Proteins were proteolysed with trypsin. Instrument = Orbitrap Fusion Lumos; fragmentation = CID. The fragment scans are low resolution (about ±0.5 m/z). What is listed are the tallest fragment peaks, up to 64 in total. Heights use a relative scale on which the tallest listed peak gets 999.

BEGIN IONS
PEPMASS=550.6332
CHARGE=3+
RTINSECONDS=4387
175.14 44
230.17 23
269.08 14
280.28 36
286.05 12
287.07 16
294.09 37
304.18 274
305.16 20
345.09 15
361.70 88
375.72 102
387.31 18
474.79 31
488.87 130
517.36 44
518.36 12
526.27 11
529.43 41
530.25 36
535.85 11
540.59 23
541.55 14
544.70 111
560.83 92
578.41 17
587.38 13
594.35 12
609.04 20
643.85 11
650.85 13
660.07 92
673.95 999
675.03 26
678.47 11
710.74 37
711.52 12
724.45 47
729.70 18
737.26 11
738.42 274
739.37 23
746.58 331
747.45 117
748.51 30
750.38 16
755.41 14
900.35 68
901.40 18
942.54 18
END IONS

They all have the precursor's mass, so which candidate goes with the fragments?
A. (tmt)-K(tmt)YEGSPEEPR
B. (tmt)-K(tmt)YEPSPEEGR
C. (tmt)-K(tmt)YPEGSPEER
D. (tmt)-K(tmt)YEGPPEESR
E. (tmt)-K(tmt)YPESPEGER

Option C. b and y ion matches: 9 for A, 9 for B, 14 for C, 8 for D and 10 for E.

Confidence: 99%
What each peak is: y1+ at 175.14; y2+ at 304.18; b2++ at 375.72; b4++ at 488.87; b5++ at 517.36; precursor-H2O+++ at 544.70; b6++ at 560.83; b8++ at 673.95; b9++ at 738.42; y8+ at 900.35; y8+ iso1 at 901.40